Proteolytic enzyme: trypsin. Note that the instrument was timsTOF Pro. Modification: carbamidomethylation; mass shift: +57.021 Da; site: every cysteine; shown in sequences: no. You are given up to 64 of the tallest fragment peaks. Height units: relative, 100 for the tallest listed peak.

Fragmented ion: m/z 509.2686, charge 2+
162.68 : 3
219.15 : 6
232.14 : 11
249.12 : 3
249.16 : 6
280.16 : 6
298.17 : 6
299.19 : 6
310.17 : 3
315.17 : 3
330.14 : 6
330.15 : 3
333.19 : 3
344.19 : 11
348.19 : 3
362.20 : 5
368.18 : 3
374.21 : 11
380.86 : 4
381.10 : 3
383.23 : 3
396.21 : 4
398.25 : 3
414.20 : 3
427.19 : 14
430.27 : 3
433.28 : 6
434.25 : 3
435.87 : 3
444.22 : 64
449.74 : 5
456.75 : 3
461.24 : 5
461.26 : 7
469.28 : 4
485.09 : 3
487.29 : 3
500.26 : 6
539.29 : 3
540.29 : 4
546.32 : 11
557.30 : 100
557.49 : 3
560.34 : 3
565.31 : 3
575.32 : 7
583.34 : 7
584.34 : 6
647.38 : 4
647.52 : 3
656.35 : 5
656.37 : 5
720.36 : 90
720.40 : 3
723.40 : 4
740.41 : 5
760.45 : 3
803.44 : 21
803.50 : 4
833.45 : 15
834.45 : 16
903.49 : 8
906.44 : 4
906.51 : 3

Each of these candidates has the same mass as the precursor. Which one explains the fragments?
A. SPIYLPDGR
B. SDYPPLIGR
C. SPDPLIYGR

A, which is SPIYLPDGR.

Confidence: very strong, 99%
Ions assigned: 557.30 [y5]; 720.36 [y6]; 444.22 [y4]; 833.45 [y7]; 427.19 [y4-17]; 232.14 [y2]; 374.21 [int PIY]; 584.34 [int PIYLP]; 280.16 [b3-18]; 298.17 [b3]; 330.14 [y3-17]; 461.24 [b4]; 539.29 [y5-18]; 456.75 [y8-18^2+]